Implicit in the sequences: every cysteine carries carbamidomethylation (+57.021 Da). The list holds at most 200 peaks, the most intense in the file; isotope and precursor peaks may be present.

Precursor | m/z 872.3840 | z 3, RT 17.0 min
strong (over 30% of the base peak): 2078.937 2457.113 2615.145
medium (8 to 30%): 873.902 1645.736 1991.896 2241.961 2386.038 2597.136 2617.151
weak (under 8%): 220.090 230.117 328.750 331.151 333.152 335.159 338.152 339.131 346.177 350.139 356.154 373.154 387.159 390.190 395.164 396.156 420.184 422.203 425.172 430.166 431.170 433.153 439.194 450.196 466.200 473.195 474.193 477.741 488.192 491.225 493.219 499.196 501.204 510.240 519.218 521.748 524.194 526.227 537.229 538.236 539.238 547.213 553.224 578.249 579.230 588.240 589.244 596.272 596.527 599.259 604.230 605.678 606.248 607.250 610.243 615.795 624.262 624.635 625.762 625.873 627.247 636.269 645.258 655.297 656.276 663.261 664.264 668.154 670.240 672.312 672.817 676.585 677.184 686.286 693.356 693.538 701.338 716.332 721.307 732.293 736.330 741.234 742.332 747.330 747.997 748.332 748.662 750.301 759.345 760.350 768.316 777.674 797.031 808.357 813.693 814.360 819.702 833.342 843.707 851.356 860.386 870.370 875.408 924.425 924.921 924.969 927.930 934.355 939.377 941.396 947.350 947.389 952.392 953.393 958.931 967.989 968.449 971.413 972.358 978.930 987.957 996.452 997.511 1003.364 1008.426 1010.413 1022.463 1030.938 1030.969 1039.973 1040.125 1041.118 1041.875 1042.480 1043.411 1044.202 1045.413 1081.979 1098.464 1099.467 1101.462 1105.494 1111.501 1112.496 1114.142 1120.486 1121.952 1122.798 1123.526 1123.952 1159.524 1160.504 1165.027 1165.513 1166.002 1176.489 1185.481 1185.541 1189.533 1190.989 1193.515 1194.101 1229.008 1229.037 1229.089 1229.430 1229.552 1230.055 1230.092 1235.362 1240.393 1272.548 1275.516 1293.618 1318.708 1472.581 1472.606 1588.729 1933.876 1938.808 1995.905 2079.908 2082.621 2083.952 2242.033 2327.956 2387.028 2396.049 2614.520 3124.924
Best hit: SAAGSYSGSTTGASSNTSSSSRAYGASR
Reliability: 0.90
Next best: none
Formula: C102H163N35O46
Share of listed intensity explained: 60%
Bonds covered: 13 of 27
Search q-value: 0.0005
Order not fixed by the main ion series: S1-A2, G8-S9, N16-S19, S20-R28
Labelled peaks: b3+ (230.117); b5-H2O+ (356.154); y9++ (477.741); b6-H2O+ (519.218); b6+ (537.229); b6+ isotope (538.236); b7-H2O+ (606.248); b7-H2O+ isotope (607.250); b7+ (624.262); b8-H2O+ (663.261); b8-H2O+ isotope (664.264); y13++ (672.312); b9-H2O+ (750.301); y15++ (759.345); b9+ (768.316); y17-H2O++ (814.360); y26+++ (819.702); b10-H2O+ (851.356); y19++ (924.425); y19++ isotope (924.921); b11-H2O+ (952.392); b11-H2O+ isotope (953.393); y20-H2O++ (958.931); y21-NH3++ (987.957); y21++ (996.452); y22-H2O++ (1030.969); y22++ (1039.973); b13+ (1098.464); b13+ isotope (1099.467); y11-NH3+ (1111.501); y11-NH3+ isotope (1112.496); y24++ (1165.027); b14+ (1185.481); y25++ (1193.515); y26++ (1229.037); b15+ (1272.548); y16+ (1588.729); y17+ (1645.736); y21+ (1991.896); y22+ (2078.937); y23+ (2241.961); y25+ (2386.038); y25+ isotope (2387.028); y26+ (2457.113); prec+ (2615.145)

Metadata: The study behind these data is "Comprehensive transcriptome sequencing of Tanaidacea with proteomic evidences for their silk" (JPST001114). In terms of species, the sample is from Zeuxo ezoensis. The peptides result from digestion with trypsin. MS instrument: timsTOF Pro.